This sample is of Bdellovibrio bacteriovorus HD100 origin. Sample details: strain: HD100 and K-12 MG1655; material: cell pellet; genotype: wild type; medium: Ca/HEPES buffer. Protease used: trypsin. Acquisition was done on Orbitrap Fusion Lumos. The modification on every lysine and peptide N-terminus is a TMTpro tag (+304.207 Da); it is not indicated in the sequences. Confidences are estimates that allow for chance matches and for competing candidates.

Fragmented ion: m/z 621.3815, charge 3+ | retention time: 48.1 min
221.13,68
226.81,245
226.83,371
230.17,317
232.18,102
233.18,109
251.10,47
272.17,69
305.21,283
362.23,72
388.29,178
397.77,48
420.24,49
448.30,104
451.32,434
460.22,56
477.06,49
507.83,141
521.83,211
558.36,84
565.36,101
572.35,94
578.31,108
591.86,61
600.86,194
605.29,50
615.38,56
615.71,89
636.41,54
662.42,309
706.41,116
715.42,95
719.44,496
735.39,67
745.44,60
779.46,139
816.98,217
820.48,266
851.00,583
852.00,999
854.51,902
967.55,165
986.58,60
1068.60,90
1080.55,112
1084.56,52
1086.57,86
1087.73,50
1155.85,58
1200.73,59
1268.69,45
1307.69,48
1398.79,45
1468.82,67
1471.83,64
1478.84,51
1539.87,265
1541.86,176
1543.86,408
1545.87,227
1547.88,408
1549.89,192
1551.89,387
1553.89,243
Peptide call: GKTFTGPNK, firm
Chemical formula: C66[13C]21H143N15[15N]6O22 | Precursor error: -0.9 ppm | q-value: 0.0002 | Protein: DNA-directed RNA polymerase subunit beta' (rpoC, Q6MJ10) | Position in protein: 313-321 | Organism: Bdellovibrio bacteriovorus | Precursor neutral mass: 1861.123 Da | Order not fixed by the main ion series: none
Marked peaks: 305.21: intact tag, 362.23: b1, 397.77: b2 2+, 448.30: b3 2+, 451.32: y1, 521.83: b4 2+, 565.36: y2, 572.35: b5 2+, 591.86: b6-H2O 2+, 600.86: b6 2+, 615.38: precursor-H2O 3+, 615.71: precursor-NH3 3+, 662.42: y3, 706.41: b8 2+, 719.44: y4, 820.48: y5, 967.55: y6, 1068.60: y7, 1200.73: b6